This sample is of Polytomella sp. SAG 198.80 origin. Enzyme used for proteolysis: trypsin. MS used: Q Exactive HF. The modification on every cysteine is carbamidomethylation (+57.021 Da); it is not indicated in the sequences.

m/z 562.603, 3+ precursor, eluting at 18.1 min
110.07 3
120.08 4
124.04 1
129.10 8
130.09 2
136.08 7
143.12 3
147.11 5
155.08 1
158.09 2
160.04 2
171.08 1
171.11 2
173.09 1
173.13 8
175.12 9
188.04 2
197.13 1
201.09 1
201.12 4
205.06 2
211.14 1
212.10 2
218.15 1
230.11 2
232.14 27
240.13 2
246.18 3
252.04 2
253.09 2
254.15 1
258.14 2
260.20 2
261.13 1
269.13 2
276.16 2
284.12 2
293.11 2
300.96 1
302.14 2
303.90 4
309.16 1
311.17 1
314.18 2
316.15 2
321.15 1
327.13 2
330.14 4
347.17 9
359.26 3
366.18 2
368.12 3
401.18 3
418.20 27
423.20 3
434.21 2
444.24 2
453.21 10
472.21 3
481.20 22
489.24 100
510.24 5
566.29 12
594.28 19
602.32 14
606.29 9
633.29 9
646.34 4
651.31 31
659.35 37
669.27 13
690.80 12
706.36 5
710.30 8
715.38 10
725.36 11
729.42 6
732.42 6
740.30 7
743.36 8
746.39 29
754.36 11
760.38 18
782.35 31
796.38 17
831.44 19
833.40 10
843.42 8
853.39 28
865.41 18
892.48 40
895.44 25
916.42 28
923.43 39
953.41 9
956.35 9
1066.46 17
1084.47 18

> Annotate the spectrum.
175.12 y1 | 232.14 y2 | 347.17 y3 | 418.20 y4 | 489.24 y5 | 602.32 y6 | 659.35 y7 | 746.39 y8 | 481.20 b4 | 594.28 b5 | 651.31 b6 | 782.35 b7 | 853.39 b8 | 1084.47 b11 | 158.09 y1-NH3 | 330.14 y3-NH3 | 401.18 y4-NH3 | 1066.46 b11-H2O | 201.12 a2 | 316.15 a3 | 453.21 a4 | 754.36 a7 | 143.12 int. IG-CO | 171.11 int. IG | 240.13 int. SGI-H2O | 253.09 int. DH | 258.14 int. SGI | 366.18 int. DHI | 368.12 int. DDH | 423.20 int. DHIG | 110.07 immonium H

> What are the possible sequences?
LDDHIGMASSGIAADGR
Reliability: very strong

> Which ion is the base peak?
The ion observed at m/z 489.24 is y5. It represents the last 5 residues (AADGR), charge 1+.

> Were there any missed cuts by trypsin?
No missed sites.

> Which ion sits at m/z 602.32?
The peak at m/z 602.32 is assigned to y6, which represents the last 6 residues (IAADGR), charge 1+.

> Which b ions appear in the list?
b4, b5, b6, b7, b8 and b11.